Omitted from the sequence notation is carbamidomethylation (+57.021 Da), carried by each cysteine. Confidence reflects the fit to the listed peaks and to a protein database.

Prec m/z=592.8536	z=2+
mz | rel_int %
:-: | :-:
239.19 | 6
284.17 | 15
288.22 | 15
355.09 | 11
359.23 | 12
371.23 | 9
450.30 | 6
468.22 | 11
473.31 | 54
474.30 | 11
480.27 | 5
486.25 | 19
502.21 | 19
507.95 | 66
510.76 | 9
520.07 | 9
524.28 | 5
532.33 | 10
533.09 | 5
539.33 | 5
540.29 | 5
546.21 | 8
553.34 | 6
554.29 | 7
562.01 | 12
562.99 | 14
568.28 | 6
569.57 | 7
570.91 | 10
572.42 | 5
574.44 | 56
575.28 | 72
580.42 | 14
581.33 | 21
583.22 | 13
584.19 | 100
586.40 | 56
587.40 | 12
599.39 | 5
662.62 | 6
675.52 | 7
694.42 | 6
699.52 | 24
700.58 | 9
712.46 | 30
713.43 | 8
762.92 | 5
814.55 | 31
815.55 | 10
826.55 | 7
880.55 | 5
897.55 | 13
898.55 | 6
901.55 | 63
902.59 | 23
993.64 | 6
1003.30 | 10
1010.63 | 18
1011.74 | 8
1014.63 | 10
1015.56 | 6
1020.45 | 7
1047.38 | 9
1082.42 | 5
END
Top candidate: GLLSDIINALR, 99%
Molecular formula: C52H93N15O16
Error: +0.1 ppm
Share of listed intensity explained: 65%
Protein: BHLH domain-containing protein (CHLRE_04g216200v5, A0A2K3DTM7)
Protein positions: 392-402
Species: Chlamydomonas reinhardtii
Precursor neutral mass: 1183.693 Da
Assignments: 288.22 -> y2, 359.23 -> y3, 473.31 -> y4, 586.40 -> y5, 699.52 -> y6, 814.55 -> y7, 901.55 -> y8, 1014.63 -> y9, 507.95 -> y9^2, 284.17 -> b3, 371.23 -> b4, 486.25 -> b5, 599.39 -> b6, 712.46 -> b7, 826.55 -> b8, 897.55 -> b9, 1010.63 -> b10, 468.22 -> b5-18, 581.33 -> b6-18, 694.42 -> b7-18, 880.55 -> b9-17, 993.64 -> b10-17, 584.19 -> parent-18^2, 474.30 -> y4 13C, 587.40 -> y5 13C, 700.58 -> y6 13C, 713.43 -> b7 13C, 815.55 -> y7 13C, 898.55 -> b9 13C, 902.59 -> y8 13C, 1011.74 -> b10 13C, 1015.56 -> y9 13C

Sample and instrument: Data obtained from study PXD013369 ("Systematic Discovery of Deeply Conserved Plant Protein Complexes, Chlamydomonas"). In terms of species, the sample is from Chlamydomonas reinhardtii. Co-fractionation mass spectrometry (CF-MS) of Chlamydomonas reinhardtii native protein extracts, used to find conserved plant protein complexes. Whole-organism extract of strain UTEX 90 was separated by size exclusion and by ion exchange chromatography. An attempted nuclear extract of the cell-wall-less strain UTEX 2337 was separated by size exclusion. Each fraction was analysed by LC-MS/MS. Sample details: run type: fraction series; strain: UTEX 2337 (cell wall-less); material: whole cells; extract: nuclear extract (CelLytic PN kit); method: size exclusion fractionation (BioSep-SEC-s4000), Orbitrap Fusion; fraction: 27. Peptides were produced with trypsin as the protease. Low-resolution MS/MS; allow 0.5 m/z on fragment masses.